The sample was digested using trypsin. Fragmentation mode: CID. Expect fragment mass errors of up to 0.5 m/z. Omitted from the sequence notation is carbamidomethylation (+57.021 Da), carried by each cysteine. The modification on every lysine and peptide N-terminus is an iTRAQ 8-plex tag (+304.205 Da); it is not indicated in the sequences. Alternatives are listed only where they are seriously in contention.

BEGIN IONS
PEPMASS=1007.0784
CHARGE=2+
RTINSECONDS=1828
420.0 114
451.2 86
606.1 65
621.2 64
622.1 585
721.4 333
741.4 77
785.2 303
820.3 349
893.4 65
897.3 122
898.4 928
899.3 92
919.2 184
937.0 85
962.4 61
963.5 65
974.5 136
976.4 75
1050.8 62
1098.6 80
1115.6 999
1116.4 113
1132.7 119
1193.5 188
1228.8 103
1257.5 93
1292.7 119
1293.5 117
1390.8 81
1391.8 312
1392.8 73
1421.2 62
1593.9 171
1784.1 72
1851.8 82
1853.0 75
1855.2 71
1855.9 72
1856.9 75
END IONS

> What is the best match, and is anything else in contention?
DSDYIPVVVVGNK (confident)

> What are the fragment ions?
451.2	y1
721.4	y4
820.3	y5
1115.6	y8
1228.8	y9
1391.8	y10
1593.9	y12
420.0	b1
785.2	b4
898.4	b5
1193.5	b8
1292.7	b9
1098.6	y8-NH3
622.1	b3 or y3
899.3	b5 iso1
1116.4	y8 iso1
1392.8	y10 iso1

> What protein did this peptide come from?
Ras-like protein 1 (RAS1, P01119), residues 112 to 124.

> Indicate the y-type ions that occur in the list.
y1, y4, y5, y8, y9, y10 and y12.